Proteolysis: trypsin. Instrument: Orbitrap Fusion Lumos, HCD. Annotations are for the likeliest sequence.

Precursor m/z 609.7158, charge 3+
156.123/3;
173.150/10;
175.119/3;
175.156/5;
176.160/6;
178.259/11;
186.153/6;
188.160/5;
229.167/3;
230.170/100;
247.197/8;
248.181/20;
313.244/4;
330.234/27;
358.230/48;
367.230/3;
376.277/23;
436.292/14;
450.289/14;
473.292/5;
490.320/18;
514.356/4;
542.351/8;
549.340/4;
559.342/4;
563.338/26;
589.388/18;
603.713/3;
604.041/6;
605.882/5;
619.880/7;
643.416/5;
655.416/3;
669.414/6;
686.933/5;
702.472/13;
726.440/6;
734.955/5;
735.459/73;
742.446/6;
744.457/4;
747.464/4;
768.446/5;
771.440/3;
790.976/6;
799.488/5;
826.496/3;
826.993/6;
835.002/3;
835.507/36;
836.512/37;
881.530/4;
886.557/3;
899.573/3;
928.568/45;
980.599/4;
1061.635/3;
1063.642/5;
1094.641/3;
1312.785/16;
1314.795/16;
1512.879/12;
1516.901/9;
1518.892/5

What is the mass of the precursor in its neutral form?
1826.126 Da, obtained as 3 × (m/z − 1.00728).

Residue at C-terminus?
Lysine, K.

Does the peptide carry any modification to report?
Yes. Modification(s): a TMT 6/10/11-plex tag on the N-terminus, a TMT 6/10/11-plex tag on K4 and a TMT 6/10/11-plex tag on K10.

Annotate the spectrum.
376.277 → y1
490.320 → y2
589.388 → y3
702.472 → y4
928.568 → y6
643.416 → y7^2+
686.933 → y8^2+
735.459 → y9^2+
358.230 → b1
899.573 → b4
450.289 → b4^2+
563.338 → b6^2+
619.880 → b7^2+
669.414 → b8^2+
726.440 → b9^2+
473.292 → y2-NH3
330.234 → a1
603.713 → precursor-H2O^3+
604.041 → precursor-NH3^3+
542.351 → int PSK(+229.16)
768.446 → int PSK(+229.16)PE
881.530 → int PSK(+229.16)PEI
230.170 → whole tag

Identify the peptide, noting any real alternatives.
(+229.16)-QPSK(+229.16)PEIVNK(+229.16) (almost certain)

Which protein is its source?
CD166 antigen (Alcam, G3HRF8), residues 133 to 142 (not unique: other genes encoding it, 1).

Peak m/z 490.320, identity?
The peak at m/z 490.320 is y2: the last 2 residues (NK), charge 1+.

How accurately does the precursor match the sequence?
From the calculated m/z, 609.7151, an error of +1.2 ppm follows.

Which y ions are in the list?
y1, y2, y3, y4, y6, y7, y8 and y9.